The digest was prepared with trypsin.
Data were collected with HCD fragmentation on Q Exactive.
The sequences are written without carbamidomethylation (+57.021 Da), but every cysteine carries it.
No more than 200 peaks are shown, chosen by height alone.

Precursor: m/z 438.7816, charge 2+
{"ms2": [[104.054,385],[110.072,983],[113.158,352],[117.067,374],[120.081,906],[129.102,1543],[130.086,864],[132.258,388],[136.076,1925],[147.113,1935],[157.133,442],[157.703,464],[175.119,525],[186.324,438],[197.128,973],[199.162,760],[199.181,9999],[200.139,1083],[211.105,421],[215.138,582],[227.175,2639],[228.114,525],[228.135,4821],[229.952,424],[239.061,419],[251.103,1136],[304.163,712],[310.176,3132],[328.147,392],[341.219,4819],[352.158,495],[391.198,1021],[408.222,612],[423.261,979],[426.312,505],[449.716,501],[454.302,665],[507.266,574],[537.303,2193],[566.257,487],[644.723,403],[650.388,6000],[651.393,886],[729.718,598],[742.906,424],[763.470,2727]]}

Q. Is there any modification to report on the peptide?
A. No modification to report.

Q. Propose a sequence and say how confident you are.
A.
  LLINLYK [firm]

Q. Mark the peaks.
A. 147.113 (y1) | 310.176 (y2) | 423.261 (y3) | 537.303 (y4) | 650.388 (y5) | 763.470 (y6) | 227.175 (b2) | 454.302 (b4) | 129.102 (y1-H2O) | 130.086 (y1-NH3) | 199.181 (a2) | 200.139 (internal IN-CO) | 228.135 (internal IN) | 341.219 (internal LIN) | 391.198 (internal NLY) | 136.076 (immonium Y) | 651.393 (y5 isotope)

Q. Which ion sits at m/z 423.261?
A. At m/z 423.261 the ion is y3, which denotes the last 3 residues (LYK), charge 1+.

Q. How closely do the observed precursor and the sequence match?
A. With a calculated m/z of 438.7813, the error comes to +0.7 ppm.

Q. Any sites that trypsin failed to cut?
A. None present.